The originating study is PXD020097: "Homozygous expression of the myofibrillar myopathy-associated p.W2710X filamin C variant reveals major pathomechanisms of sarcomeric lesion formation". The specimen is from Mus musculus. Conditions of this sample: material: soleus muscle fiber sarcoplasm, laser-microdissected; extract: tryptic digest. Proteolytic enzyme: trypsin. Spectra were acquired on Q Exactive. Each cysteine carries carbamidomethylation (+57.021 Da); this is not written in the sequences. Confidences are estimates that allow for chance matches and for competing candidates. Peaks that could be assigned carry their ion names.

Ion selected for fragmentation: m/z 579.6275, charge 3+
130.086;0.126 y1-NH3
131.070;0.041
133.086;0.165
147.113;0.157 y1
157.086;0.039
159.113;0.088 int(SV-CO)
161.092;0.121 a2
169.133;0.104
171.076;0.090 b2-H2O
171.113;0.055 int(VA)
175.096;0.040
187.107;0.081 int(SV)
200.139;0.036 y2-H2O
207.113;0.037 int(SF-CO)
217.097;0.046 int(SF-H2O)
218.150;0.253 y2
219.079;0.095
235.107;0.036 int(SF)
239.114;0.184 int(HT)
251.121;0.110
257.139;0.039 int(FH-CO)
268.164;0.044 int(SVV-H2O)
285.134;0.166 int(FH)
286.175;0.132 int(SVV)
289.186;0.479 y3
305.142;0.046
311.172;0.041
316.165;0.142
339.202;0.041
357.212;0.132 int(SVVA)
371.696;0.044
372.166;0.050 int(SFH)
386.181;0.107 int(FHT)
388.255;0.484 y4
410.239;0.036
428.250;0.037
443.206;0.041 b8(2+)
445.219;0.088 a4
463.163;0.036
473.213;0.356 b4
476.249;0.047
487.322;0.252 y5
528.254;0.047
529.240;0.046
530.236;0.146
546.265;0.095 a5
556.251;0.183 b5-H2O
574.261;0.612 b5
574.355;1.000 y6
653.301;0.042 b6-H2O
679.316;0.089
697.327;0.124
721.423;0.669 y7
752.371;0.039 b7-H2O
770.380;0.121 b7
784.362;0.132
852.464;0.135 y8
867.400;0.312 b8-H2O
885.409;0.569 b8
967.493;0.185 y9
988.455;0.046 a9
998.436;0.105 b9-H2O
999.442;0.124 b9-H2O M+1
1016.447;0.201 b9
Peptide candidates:
* TSFHTPVDMFSVVAAK, very strong
Modified residues: none
Formula: C79H121N19O23S
Bonds covered: 11 of 15
Species: Mus musculus
Measured neutral mass: 1735.861 Da
Residues the ladder does not order: T1-H4, P6-V7